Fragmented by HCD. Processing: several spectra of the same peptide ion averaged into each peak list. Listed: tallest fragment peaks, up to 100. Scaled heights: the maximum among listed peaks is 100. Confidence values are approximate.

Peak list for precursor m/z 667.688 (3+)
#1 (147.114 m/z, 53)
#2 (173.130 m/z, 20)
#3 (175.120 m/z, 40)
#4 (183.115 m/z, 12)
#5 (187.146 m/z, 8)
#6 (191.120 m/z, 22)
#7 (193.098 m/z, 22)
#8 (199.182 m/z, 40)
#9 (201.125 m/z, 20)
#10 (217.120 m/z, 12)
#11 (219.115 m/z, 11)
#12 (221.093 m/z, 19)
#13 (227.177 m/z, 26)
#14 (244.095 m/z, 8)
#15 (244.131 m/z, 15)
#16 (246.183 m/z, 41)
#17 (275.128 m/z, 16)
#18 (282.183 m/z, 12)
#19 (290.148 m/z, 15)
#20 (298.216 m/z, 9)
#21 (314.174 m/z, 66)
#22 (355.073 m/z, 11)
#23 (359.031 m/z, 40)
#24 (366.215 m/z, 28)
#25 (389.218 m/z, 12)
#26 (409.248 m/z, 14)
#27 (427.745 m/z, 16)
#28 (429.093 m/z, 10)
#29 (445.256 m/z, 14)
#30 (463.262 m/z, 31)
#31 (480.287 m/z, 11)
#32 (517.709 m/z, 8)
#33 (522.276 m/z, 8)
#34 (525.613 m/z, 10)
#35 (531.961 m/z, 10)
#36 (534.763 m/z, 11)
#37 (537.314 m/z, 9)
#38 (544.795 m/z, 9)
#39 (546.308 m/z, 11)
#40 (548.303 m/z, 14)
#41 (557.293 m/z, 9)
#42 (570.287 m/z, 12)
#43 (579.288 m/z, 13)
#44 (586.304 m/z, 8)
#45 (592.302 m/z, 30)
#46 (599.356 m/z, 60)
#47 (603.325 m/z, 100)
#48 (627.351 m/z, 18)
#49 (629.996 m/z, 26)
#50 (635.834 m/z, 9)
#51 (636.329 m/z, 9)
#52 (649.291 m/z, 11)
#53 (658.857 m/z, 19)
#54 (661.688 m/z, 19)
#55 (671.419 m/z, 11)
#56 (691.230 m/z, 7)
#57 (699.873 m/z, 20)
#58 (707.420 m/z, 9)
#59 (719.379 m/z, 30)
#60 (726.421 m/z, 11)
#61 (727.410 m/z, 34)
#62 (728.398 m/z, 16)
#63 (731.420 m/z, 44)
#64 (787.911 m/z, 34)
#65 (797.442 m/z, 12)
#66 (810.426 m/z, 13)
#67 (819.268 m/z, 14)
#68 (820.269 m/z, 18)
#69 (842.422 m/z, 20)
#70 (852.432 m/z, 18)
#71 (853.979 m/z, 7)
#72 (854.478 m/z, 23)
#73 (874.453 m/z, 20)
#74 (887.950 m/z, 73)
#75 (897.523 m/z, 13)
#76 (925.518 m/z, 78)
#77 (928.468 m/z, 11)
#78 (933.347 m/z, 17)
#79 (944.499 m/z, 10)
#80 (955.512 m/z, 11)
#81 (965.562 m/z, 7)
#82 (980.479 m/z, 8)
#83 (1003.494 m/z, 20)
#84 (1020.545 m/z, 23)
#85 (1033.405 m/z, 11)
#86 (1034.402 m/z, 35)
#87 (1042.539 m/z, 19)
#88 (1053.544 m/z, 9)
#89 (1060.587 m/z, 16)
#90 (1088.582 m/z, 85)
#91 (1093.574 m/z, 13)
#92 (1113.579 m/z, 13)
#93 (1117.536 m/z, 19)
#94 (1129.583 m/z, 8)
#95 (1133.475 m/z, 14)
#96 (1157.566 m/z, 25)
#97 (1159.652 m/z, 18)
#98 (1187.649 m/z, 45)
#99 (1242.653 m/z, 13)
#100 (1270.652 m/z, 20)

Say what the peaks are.
175.120 [y1], 199.182 [a2], 227.177 [b2], 298.216 [b3], 314.174 [internal LAE], 366.215 [y8 2+], 409.248 [b4-H2O], 445.256 [y5], 534.763 [b10-H2O 2+], 537.314 [y12 2+], 546.308 [y6], 570.287 [b11-H2O 2+], 579.288 [b11 2+], 586.304 [y7-NH3], 592.302 [y18 3+], 603.325 [y7], 629.996 [y19 3+], 635.834 [b12 2+], 636.329 [b12 2+ M+1], 661.688 [parent-H2O 3+], 699.873 [b13 2+], 719.379 [y15 2+], 728.398 [b14 2+], 731.420 [y8], 787.911 [y16 2+], 852.432 [y17 2+], 887.950 [y18 2+], 897.523 [y10-H2O], 928.468 [b8], 944.499 [y19 2+], 1129.583 [a11], 1157.566 [b11], 1242.653 [a12], 1270.652 [b12]

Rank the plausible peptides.
#1 LLAEHNLDASAIKGTGVGGR + a sodium ion in place of a proton (+21.982 Da) (site open) (prob. 0.99)